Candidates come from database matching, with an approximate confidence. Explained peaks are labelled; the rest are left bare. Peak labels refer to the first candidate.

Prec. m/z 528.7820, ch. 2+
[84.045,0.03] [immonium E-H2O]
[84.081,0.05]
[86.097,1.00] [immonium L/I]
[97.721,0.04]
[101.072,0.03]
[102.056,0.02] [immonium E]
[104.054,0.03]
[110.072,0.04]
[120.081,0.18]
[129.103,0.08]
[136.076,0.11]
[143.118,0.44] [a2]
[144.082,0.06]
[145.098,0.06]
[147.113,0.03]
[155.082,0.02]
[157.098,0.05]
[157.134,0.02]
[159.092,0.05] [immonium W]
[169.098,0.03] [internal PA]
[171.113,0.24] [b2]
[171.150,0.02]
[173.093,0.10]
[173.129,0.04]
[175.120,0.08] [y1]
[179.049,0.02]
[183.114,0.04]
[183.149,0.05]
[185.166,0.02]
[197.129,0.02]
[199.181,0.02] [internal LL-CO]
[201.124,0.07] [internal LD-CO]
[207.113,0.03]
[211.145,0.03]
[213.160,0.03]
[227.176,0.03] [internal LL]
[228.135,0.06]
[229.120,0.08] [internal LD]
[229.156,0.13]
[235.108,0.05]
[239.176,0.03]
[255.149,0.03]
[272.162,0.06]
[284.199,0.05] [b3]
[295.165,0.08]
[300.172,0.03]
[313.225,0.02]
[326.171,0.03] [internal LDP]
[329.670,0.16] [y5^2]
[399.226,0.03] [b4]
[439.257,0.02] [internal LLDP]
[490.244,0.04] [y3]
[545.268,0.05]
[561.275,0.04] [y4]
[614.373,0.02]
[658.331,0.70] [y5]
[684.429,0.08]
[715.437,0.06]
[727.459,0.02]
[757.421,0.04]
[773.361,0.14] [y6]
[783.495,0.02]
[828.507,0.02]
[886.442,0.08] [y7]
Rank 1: GLLDPAWER (confidence 99%)
Modified residues: none; Molecular formula: C48H73N13O14; Precursor mass error: +8.9 ppm; Intensity explained: 63%; Backbone bonds with an ion: 6 of 8; Protein: Alpha actinin (NEMVEDRAFT_v1g206855, A7S4X0); Residues: 19-27; Precursor neutral mass: 1055.549 Da; Order taken from the database: G1-L2, W7-E8

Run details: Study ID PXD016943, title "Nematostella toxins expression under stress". Taxon: Nematostella vectensis. The study asks how abiotic stress affects venom (toxin) production in the sea anemone Nematostella vectensis from populations along a latitudinal cline. For proteomics, female polyps from a Massachusetts and a North Carolina population were exposed to a combined stress (heat, salinity, UV) or kept at control conditions, and their proteomes were compared by label-free quantification, with control and stress samples run in pairs and technical triplicates. Sample details: material: whole polyps (3 females pooled); strain: North Carolina population; treatment: control (20 °C, normal conditions). The protease used was trypsin. MS instrument: Q Exactive | fragmentation: HCD.